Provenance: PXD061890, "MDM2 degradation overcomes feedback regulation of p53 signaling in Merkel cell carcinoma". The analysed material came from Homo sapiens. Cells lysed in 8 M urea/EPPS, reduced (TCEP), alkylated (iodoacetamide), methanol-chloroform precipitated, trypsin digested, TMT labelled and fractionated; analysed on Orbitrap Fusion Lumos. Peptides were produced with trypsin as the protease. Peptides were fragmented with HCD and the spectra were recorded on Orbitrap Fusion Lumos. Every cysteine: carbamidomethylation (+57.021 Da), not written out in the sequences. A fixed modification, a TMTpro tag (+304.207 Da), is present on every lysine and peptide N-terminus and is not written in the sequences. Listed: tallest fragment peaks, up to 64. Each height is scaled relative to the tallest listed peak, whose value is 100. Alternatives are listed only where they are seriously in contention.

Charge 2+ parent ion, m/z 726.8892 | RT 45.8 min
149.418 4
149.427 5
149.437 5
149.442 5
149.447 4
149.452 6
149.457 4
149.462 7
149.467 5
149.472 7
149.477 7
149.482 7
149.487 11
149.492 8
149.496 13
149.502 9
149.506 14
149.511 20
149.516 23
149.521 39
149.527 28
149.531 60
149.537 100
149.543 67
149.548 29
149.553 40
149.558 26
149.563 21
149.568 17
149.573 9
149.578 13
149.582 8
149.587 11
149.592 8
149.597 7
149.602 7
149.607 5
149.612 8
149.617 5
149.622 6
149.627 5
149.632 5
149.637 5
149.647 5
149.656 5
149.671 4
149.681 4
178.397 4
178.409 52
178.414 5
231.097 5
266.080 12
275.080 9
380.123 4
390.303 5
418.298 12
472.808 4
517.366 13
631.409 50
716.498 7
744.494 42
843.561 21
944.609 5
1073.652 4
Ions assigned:
266.08 y_2
380.12 y_3
390.30 a_1
418.30 b_1
517.37 b_2
631.41 b_3
716.50 a_4
744.49 b_4
843.56 b_5
944.61 b_6
1073.65 b_7
Interpretation: LVNIVTENCS
Estimated confidence: 0.99
Also possible: none close
Modified residues: only the fixed ones; Elemental formula: C55[13C]7H106N14[15N]2O21S; Theoretical neutral mass: 1451.7615 Da; Precursor error: +1.6 ppm; From protein: Deubiquitinase OTUD6B (OTUD6B, Q8N6M0); Organism: Homo sapiens; Precursor neutral mass: 1451.764 Da; Order not shown by the fragments: C9-S10